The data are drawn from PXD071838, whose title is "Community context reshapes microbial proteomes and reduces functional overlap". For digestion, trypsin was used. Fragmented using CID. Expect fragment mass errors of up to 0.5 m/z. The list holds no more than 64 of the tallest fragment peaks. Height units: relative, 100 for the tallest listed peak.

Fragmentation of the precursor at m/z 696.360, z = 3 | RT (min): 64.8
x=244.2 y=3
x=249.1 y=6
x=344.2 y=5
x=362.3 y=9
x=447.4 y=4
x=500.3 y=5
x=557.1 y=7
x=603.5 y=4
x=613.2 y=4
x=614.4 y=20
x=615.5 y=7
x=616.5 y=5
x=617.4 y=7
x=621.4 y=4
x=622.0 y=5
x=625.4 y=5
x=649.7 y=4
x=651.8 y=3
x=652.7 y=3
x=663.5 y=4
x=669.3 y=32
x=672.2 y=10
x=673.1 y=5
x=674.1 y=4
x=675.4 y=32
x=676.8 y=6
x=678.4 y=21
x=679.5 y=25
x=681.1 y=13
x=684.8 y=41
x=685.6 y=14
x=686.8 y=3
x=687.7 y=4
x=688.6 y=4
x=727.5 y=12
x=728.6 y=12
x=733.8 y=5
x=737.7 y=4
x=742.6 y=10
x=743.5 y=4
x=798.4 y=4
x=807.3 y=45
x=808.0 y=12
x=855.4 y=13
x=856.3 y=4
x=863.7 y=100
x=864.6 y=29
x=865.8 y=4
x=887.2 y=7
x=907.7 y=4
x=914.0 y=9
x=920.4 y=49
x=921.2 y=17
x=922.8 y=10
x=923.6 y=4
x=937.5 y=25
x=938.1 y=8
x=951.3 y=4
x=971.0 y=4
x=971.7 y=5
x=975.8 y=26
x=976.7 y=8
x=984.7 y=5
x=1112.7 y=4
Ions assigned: y2 = 244.2, y5 = 500.3, y6 = 614.4, y7 = 727.5, y9 = 984.7, y10 = 1112.7, y10(2+) = 557.1, y11(2+) = 621.4, y13(2+) = 742.6, y14(2+) = 807.3, y15(2+) = 863.7, y16(2+) = 920.4, b2 = 249.1, b3 = 362.3, b11(2+) = 681.1, b12(2+) = 737.7, b15(2+) = 887.2, b16(2+) = 922.8, b3-18 = 344.2, b11-18(2+) = 672.2, y6 isotope = 615.5
Candidate peptides:
- M[+15.9949]TIIEELEKEQLNANAPK: confident, 99%
PTMs: oxidation on M1; Monoisotopic mass: 2086.0616 Da; Explained intensity: 43%; Cleavages seen: 12 of 17; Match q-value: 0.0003; From protein: Large ribosomal subunit protein bL19 (rplS, A0A1M5TBX3)